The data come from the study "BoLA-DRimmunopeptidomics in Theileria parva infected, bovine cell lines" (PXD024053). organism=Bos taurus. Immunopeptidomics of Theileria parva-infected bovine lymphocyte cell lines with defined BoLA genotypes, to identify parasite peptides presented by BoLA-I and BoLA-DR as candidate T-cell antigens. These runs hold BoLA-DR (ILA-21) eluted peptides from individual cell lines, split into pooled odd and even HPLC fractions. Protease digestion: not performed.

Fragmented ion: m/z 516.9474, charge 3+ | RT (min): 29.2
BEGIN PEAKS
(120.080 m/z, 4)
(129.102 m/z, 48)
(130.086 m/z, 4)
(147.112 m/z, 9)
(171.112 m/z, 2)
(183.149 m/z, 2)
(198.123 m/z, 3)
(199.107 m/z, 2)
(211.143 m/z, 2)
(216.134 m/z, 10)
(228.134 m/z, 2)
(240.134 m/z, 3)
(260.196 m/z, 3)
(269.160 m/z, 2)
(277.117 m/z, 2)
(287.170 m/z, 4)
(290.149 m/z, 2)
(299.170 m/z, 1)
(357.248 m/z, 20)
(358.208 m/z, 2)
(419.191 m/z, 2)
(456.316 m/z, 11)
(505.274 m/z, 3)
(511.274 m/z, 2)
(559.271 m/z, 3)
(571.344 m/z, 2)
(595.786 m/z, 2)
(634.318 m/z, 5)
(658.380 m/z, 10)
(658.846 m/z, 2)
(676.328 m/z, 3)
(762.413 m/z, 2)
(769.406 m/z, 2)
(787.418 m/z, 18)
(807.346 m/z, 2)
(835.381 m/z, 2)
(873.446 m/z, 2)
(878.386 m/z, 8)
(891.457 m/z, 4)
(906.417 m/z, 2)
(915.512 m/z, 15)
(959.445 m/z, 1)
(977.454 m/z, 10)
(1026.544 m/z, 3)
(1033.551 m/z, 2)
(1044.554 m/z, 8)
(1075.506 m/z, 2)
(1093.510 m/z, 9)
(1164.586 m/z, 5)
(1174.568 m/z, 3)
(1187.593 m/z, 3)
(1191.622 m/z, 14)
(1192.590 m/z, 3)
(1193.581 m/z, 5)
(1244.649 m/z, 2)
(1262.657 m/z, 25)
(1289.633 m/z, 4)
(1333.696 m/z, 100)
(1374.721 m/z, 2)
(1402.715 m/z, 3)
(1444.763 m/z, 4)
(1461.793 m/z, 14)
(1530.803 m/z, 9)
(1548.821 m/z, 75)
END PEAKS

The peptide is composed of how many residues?
14 residues long.

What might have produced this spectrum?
{"SKAAFEKESDVPLK": "99%"}

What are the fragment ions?
y1 = 147.112; y2 = 260.196; y3 = 357.248; y4 = 456.316; y5 = 571.344; y6 = 658.380; y7 = 787.418; y8 = 915.512; y9 = 1044.554; y10 = 1191.622; y11 = 1262.657; y12 = 1333.696; y13 = 1461.793; b2 = 216.134; b3 = 287.170; b4 = 358.208; b5 = 505.274; b6 = 634.318; b7 = 762.413; b8 = 891.457; b10 = 1093.510; b11 = 1192.590; b12 = 1289.633; b13 = 1402.715; y1-H2O = 129.102; y1-NH3 = 130.086; y7-H2O = 769.406; y9-H2O = 1026.544; y11-H2O = 1244.649; y13-NH3 = 1444.763; b2-H2O = 198.123; b2-NH3 = 199.107; b3-H2O = 269.160; b8-H2O = 873.446; b10-H2O = 1075.506; b11-H2O = 1174.568; a11 = 1164.586; a13 = 1374.721; parent-NH3(3+) = 511.274; parent = 1548.821; PL-CO internal = 183.149; PL internal = 211.143; FE internal = 277.117; AAF internal = 290.149; AAFE internal = 419.191; immonium F = 120.080